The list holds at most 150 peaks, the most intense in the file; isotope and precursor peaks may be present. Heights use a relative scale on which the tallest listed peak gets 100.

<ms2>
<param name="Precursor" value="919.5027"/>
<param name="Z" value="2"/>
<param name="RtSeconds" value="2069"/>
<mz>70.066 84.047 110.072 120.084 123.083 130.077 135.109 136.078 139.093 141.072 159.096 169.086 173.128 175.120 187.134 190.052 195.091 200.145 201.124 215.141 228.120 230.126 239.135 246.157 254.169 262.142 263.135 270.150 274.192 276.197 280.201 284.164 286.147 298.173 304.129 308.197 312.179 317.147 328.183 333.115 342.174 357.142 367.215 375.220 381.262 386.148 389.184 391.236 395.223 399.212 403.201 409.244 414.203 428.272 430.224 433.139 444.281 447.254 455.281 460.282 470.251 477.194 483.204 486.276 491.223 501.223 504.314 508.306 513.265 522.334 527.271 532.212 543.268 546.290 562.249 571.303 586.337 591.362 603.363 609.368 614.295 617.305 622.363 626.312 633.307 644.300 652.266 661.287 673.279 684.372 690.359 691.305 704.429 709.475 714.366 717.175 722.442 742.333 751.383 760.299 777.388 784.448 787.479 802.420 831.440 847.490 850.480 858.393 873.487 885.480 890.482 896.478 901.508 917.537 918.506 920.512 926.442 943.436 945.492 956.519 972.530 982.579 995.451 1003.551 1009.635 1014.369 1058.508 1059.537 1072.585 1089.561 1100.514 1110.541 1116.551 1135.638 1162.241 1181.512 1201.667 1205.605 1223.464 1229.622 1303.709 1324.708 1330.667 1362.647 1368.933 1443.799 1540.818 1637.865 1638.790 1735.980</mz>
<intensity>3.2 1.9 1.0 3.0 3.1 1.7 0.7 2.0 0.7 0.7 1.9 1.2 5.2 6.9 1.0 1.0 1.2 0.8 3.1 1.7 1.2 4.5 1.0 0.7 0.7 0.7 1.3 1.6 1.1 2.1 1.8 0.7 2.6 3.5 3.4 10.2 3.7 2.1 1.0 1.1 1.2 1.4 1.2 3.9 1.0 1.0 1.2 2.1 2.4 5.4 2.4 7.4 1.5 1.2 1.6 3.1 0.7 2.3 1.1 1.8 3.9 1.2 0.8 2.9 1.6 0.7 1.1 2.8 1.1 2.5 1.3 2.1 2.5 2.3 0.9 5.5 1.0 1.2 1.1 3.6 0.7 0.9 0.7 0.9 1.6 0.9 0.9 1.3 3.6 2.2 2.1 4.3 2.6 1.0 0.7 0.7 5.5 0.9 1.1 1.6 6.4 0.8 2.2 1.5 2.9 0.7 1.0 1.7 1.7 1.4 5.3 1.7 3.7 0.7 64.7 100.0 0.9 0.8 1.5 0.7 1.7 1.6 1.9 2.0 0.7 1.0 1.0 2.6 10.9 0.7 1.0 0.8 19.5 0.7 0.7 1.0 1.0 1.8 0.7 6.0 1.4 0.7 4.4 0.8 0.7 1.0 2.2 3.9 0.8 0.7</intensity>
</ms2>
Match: SLPPITLGNNFLTASHR
ID confidence: 99%
Molecular formula: C82H132N24O24
Matched intensity: 26%
Organism: Homo sapiens
Precursor neutral mass: 1836.991 Da
Specificity: one end was not made by the enzyme
Fragment assignments: 70.066 (immonium P), 110.072 (immonium H), 173.128 (a2+), 175.120 (y1+), 201.124 (b2+), 298.173 (b3+), 308.197 (internal-LPP), 312.179 (y2+), 395.223 (b4+), 399.212 (y3+), 409.244 (internal-PPIT), 470.251 (y4+), 508.306 (b5+), 571.303 (y5+), 591.362 (b6-H2O+), 609.368 (b6+), 684.372 (y6+), 704.429 (b7-H2O+), 722.442 (b7+), 831.440 (y7+), 945.492 (y8+), 1059.537 (y9+), 1116.551 (y10+), 1229.622 (y11+), 1330.667 (y12+), 1540.818 (y14+), 1637.865 (y15+)

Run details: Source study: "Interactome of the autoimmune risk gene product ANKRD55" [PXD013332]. The biological source of the sample is Homo sapiens. Recorded for this sample: strain: HEK293; material: cells; genotype: overexpression of FLAG-ANKRD55 isoform 001; extract: total protein extract, FLAG immunoprecipitate; method: nanoLC-MS/MS, LTQ Orbitrap XL, DDA CID. Enzymatic digestion was performed using trypsin. Dissociation method: CID.